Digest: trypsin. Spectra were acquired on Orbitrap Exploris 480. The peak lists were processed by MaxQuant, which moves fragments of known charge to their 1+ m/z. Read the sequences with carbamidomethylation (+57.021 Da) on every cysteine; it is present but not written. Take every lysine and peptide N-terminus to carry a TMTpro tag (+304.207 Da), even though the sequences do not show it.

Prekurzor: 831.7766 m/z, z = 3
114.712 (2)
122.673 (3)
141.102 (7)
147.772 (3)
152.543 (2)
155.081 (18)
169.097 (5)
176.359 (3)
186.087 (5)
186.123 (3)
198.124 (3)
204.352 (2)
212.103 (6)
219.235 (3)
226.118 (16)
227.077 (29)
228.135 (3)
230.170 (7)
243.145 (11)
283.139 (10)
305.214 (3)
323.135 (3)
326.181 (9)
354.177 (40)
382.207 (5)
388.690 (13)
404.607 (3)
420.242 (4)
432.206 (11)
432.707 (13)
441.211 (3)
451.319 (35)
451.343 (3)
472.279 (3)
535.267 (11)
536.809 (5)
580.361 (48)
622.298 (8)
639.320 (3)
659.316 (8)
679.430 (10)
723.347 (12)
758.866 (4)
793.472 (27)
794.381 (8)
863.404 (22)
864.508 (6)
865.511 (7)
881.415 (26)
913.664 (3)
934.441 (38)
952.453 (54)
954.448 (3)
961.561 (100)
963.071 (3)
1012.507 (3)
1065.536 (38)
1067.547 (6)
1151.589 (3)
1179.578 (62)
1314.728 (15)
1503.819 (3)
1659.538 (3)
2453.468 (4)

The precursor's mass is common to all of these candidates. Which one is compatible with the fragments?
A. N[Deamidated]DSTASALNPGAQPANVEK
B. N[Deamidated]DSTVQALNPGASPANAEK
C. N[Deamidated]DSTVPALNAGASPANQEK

A = N[Deamidated]DSTASALNPGAQPANVEK. How many b and y ions does each candidate match? 16 for A, 6 for B and 7 for C.

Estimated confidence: high
Peak assignments:
m/z 141.102: int(PA-CO)
m/z 155.081: int(PG)
m/z 169.097: int(PA)
m/z 186.087: int(AN)
m/z 198.124: int(QP-CO)
m/z 212.103: int(NP)
m/z 226.118: int(QP)
m/z 228.135: int(LN)
m/z 283.139: int(PAN)
m/z 305.214: tag ion
m/z 354.177: int(PGAQ)
m/z 382.207: int(LNPG)
m/z 420.242: b1
m/z 451.319: y1
m/z 472.279: y6-H2O 2+
m/z 535.267: b2
m/z 580.361: y2
m/z 622.298: b3
m/z 679.430: y3
m/z 723.347: b4
m/z 793.472: y4
m/z 794.381: b5
m/z 863.404: b6-H2O
m/z 864.508: y5
m/z 881.415: b6
m/z 934.441: b7-H2O
m/z 952.453: b7
m/z 961.561: y6
m/z 1065.536: b8
m/z 1151.589: a9
m/z 1179.578: b9
m/z 1314.728: y10